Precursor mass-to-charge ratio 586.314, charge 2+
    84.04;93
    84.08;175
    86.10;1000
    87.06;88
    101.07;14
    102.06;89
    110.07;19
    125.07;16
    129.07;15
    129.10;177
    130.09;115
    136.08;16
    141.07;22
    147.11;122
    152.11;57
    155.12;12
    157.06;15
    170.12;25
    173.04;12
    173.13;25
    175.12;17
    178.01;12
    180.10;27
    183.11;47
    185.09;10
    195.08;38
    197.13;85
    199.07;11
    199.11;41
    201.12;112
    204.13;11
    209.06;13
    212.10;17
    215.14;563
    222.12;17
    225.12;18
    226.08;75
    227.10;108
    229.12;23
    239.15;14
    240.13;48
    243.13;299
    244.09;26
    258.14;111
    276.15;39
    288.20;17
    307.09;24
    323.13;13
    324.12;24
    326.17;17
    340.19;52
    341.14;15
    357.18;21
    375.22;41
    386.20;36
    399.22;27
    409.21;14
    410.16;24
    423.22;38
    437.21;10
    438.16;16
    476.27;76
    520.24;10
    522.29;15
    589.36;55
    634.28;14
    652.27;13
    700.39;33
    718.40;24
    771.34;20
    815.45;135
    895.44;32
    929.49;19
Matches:
* LENPELTVEK 0.99
Modifications: none
Calculated mass: 1170.6132 Da
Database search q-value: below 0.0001
Fragment ions: [(84.04, "imm(E-H2O)"), (84.08, "imm(K-NH3)"), (86.10, "imm(L/I)"), (87.06, "imm(N)"), (102.06, "imm(E)"), (129.10, "y1-H2O"), (130.09, "y1-NH3"), (147.11, "y1"), (173.13, "TV-CO internal"), (183.11, "TV-H2O internal"), (199.11, "PE-CO internal"), (201.12, "TV internal"), (212.10, "NP internal"), (215.14, "a2"), (225.12, "b2-H2O"), (226.08, "EN-H2O internal"), (227.10, "PE internal"), (229.12, "VE internal"), (243.13, "b2"), (244.09, "EN internal"), (258.14, "y2-H2O"), (276.15, "y2"), (323.13, "ENP-H2O internal"), (340.19, "PEL internal"), (341.14, "ENP internal"), (357.18, "b3"), (375.22, "y3"), (399.22, "y7-H2O^2"), (437.21, "b4-NH3"), (476.27, "y4"), (589.36, "y5"), (700.39, "y6-H2O"), (718.40, "y6"), (815.45, "y7"), (929.49, "y8")]

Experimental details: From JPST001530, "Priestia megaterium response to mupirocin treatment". The biological source of the sample is Priestia megaterium NBRC 15308 = ATCC 14581. The study examines the expression of two isoleucyl-tRNA synthetase genes (ileS1, constitutive; ileS2, stress-induced and conferring mupirocin resistance) in Priestia megaterium. Cells were grown under control conditions and with mupirocin, and their proteomes were analysed. Sample conditions: strain: NBRC 15308 (ATCC 14581). Enzyme used for proteolysis: trypsin. The experiment used Q Exactive as its mass spectrometer.